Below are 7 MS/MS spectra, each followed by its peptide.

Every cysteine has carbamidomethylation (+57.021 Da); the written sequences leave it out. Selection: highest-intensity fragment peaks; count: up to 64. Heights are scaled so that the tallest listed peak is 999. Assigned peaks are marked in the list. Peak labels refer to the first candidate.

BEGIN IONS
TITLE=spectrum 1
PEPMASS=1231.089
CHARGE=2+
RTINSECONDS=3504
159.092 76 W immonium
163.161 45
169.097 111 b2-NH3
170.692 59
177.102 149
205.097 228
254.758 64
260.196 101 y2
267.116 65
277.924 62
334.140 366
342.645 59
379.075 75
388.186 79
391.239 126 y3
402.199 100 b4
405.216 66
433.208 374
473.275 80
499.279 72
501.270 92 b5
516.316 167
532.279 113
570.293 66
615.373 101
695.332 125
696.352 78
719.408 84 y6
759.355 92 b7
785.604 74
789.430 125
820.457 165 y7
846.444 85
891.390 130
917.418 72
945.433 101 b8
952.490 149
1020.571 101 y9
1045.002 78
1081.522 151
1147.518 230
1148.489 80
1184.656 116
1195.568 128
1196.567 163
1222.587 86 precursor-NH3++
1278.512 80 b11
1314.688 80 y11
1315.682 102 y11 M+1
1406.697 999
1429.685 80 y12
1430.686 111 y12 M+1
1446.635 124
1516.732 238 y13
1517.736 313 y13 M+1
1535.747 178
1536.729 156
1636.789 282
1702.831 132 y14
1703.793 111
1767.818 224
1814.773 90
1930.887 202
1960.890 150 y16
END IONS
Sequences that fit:
  GKSEVEEWSDMYTVTSQLMLK, probability 99%
Monoisotopic mass: 2460.1553 Da; Share of listed intensity explained: 28%; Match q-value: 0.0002

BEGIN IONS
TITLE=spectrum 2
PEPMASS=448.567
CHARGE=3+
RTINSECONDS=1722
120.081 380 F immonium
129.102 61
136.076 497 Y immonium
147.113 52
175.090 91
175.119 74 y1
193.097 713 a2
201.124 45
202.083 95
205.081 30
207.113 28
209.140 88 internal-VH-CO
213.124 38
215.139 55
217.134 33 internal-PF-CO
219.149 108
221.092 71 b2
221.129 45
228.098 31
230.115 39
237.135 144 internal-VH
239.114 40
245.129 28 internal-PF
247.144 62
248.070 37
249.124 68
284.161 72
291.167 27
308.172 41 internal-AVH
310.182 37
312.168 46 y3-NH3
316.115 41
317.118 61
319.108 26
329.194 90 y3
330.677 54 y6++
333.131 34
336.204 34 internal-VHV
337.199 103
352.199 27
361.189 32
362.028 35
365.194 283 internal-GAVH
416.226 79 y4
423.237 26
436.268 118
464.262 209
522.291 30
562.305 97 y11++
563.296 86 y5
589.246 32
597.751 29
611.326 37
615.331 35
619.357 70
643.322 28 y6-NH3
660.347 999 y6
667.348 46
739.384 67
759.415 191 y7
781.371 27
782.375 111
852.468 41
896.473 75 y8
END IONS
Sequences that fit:
  GYGAVHVPFSPGR, probability 99%
Monoisotopic mass: 1342.6782 Da; Share of listed intensity explained: 64%; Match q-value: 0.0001

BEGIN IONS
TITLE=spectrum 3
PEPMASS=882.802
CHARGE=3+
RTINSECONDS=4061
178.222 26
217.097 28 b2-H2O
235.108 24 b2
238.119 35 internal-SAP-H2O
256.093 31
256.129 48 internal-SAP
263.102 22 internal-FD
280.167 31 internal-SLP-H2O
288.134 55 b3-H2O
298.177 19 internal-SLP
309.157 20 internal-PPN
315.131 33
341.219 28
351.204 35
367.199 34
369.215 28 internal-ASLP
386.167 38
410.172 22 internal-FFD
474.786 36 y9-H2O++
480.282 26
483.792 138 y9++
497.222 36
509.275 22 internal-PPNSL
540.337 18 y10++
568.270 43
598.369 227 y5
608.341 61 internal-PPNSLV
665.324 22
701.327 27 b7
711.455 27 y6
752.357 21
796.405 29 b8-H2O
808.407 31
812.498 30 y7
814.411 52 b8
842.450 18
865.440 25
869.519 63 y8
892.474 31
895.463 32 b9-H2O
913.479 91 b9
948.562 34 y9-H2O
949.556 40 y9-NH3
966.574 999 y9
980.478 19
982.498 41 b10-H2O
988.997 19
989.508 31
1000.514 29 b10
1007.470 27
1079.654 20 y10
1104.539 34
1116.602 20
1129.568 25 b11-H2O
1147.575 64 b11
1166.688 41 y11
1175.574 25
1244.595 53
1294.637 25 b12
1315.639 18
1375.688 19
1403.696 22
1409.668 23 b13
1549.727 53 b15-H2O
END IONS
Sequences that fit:
  FSAPPNSLVSFFDASLPGTLPVLNR, probability 99%
Monoisotopic mass: 2645.3853 Da; Share of listed intensity explained: 77%; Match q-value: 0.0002

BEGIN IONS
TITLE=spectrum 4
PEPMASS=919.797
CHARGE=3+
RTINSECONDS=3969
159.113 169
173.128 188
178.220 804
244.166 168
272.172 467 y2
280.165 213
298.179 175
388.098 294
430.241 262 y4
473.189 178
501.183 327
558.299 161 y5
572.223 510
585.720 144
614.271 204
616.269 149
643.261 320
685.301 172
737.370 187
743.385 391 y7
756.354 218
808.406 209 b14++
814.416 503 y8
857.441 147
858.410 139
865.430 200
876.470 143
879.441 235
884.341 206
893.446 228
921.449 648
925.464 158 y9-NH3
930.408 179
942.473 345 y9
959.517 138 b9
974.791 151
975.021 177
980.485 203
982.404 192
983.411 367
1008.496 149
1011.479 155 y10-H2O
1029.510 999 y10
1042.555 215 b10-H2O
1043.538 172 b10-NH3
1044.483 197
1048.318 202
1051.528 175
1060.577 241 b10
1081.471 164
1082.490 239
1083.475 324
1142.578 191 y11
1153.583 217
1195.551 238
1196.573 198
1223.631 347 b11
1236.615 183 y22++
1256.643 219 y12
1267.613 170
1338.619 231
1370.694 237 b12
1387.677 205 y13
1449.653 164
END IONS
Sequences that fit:
  ATLSLKDMVTYFMNLSQANAQGTPR, probability 99%
Monoisotopic mass: 2756.3626 Da; Share of listed intensity explained: 36%; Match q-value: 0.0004

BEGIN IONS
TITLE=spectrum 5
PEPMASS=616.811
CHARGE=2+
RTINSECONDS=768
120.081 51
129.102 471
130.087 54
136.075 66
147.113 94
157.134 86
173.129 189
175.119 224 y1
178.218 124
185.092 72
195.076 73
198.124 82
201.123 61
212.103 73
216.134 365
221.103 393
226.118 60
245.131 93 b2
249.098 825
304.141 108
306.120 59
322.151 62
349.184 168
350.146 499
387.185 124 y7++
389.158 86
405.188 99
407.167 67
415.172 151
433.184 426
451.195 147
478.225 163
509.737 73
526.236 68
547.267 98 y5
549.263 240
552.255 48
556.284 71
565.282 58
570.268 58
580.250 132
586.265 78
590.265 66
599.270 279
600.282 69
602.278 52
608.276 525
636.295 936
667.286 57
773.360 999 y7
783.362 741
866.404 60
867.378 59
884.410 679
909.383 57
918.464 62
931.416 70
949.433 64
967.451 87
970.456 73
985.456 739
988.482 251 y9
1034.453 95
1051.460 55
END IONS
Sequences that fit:
  MLSKPEMGSPR, probability 90%
Monoisotopic mass: 1231.6053 Da; Share of listed intensity explained: 14%; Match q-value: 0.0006

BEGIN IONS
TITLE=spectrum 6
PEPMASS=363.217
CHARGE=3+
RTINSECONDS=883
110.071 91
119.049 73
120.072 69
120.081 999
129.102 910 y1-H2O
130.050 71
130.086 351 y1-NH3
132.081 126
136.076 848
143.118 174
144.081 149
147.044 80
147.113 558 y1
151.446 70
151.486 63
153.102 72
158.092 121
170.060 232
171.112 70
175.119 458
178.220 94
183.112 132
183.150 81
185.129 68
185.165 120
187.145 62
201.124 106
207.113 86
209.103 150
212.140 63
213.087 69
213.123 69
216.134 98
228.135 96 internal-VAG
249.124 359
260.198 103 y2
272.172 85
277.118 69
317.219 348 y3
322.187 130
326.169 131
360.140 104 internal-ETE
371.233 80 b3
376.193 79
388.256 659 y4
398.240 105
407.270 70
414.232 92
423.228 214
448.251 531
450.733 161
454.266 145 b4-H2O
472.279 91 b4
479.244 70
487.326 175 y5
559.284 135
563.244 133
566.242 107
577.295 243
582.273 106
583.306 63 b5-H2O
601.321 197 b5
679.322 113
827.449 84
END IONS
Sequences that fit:
  KIETEVAGLK, probability 99%
Monoisotopic mass: 1086.6285 Da; Share of listed intensity explained: 33%; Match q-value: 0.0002

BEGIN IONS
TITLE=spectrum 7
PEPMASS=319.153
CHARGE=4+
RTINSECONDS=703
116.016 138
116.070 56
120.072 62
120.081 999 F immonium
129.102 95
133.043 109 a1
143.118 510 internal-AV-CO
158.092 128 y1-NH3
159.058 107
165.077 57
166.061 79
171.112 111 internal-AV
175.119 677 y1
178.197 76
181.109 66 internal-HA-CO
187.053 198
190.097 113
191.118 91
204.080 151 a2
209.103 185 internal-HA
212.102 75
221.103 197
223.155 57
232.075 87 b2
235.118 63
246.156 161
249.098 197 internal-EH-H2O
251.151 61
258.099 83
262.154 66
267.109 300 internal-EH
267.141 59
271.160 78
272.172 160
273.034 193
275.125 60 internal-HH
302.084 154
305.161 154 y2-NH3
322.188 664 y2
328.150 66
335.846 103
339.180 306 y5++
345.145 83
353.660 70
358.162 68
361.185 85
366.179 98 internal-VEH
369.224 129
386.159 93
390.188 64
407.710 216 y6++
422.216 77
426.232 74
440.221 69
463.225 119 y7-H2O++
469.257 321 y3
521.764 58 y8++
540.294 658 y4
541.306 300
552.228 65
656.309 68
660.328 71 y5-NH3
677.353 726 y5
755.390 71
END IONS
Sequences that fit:
  CAVEHHAFFR, probability 99%
Monoisotopic mass: 1272.5822 Da; Share of listed intensity explained: 64%; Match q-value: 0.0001

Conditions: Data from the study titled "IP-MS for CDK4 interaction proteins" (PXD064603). Derived from Homo sapiens. Flag immunoprecipitation-mass spectrometry was used to find proteins that interact with CDK4, seeking deubiquitinases that control CDK4 stability. HEK-293T cells were transfected with Flag-tagged CDK4 or an empty Flag vector and the anti-Flag pull-downs were compared. Experimental condition: strain: HEK-293T; material: cells; genotype: Flag empty vector; treatment: anti-Flag immunoprecipitation; time: 48 h after transfection; extract: Flag M2-agarose pull-down, SDS-PAGE. Digestion enzyme: trypsin. Note that the data were acquired on Orbitrap Fusion Lumos with HCD fragmentation.